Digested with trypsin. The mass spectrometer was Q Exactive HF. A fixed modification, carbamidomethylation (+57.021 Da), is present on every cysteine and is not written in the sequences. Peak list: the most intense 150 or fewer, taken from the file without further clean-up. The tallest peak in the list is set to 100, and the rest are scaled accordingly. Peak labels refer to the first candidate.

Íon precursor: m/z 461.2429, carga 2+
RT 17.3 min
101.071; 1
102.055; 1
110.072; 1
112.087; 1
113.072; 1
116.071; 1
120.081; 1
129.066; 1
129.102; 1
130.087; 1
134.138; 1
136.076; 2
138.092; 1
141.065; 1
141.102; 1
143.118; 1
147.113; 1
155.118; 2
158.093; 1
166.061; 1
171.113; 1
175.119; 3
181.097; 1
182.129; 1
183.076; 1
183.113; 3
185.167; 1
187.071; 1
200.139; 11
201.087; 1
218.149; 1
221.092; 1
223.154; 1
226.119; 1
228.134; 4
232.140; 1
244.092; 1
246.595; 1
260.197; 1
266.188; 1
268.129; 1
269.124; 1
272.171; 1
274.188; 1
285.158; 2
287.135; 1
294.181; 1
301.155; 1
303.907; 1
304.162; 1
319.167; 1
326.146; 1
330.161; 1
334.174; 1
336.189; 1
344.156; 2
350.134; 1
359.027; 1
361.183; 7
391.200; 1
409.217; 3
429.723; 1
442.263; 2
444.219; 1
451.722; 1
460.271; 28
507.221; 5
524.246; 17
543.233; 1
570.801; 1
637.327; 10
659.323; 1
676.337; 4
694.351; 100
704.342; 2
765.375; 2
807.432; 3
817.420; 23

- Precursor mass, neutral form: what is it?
  First m/z − 1.00728, then × 2: 920.471 Da.

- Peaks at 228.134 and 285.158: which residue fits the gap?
  The separation is 57.024, consistent with glycine (G) at residue mass 57.021.

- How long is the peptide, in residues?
  A total of 8 residues.

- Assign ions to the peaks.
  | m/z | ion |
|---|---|
| 175.119 | y1 |
| 304.162 | y2 |
| 361.183 | y3 |
| 524.246 | y4 |
| 637.327 | y5 |
| 319.167 | y5²⁺ |
| 694.351 | y6 |
| 807.432 | y7 |
| 228.134 | b2 |
| 285.158 | b3 |
| 158.093 | y1-NH3 |
| 287.135 | y2-NH3 |
| 344.156 | y3-NH3 |
| 507.221 | y4-NH3 |
| 676.337 | y6-H2O |
| 268.129 | b3-NH3 |
| 200.139 | a2 |
| 143.118 | LG-CO internal |
| 171.113 | LG internal |
| 187.071 | GE internal |
| 221.092 | YG internal |
| 334.174 | GLY internal |
| 350.134 | YGE internal |
| 391.200 | GLYG internal |
| 102.055 | imm. E |
| 112.087 | imm. R-NH3 |
| 136.076 | imm. Y |

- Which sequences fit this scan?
  1. NLGLYGER	0.99